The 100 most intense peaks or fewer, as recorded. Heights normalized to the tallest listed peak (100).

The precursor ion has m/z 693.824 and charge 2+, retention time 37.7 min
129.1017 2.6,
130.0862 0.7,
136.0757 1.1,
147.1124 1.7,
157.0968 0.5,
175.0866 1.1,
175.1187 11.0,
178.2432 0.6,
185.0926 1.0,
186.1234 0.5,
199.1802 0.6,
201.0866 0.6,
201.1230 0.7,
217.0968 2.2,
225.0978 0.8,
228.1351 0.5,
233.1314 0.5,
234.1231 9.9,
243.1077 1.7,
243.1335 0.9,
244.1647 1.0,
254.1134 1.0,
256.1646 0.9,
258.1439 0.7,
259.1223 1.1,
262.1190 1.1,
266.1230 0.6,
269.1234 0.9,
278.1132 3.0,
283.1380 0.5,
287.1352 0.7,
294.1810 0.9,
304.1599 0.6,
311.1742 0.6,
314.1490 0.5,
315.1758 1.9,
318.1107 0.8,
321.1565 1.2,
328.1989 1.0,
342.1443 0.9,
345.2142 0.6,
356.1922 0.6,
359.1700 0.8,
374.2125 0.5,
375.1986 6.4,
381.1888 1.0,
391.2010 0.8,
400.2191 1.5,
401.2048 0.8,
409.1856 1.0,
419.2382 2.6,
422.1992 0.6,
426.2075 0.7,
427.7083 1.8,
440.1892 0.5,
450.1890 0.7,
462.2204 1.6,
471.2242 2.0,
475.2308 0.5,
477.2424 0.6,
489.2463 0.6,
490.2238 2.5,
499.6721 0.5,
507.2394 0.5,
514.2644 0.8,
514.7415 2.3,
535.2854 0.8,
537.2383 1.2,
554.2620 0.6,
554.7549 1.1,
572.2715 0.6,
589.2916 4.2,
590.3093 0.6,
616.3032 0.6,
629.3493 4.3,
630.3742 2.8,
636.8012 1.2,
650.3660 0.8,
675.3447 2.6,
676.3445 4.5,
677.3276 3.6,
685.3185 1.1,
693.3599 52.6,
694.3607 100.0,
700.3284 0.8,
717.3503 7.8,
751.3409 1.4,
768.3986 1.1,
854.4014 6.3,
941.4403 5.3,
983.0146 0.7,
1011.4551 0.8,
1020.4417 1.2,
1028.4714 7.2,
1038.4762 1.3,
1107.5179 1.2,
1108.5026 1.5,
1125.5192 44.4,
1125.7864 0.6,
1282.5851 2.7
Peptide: NFPSSHQVDAER (99%)
Chemical formula: C58H87N19O21
Order not fixed by the main ion series: none
What each peak is:
mz,ion
157.0968,PS-CO internal
175.1187,y1+
185.0926,PS internal
201.0866,AE internal
225.0978,SH internal
228.1351,QV internal
234.1231,a2+
262.1190,b2+
266.1230,HQ internal
287.1352,y2-NH3+
304.1599,y2+
342.1443,b3-NH3+
359.1700,b3+
375.1986,y3+
427.7083,y7++
440.1892,SSHQ internal
462.2204,y8-H2O++
471.2242,y8++
490.2238,y4+
514.7415,y9++
537.2383,PSSHQ internal
554.2620,y10-H2O++
554.7549,y10-NH3++
572.2715,y5-NH3+
589.2916,y5+
636.8012,y11++
700.3284,y6-NH3+
717.3503,y6+
854.4014,y7+
941.4403,y8+
1011.4551,y9-NH3+
1028.4714,y9+
1107.5179,y10-H2O+
1108.5026,y10-NH3+
1125.5192,y10+

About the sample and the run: Protein cleavage by trypsin. Instrument for these spectra: Orbitrap Fusion Lumos.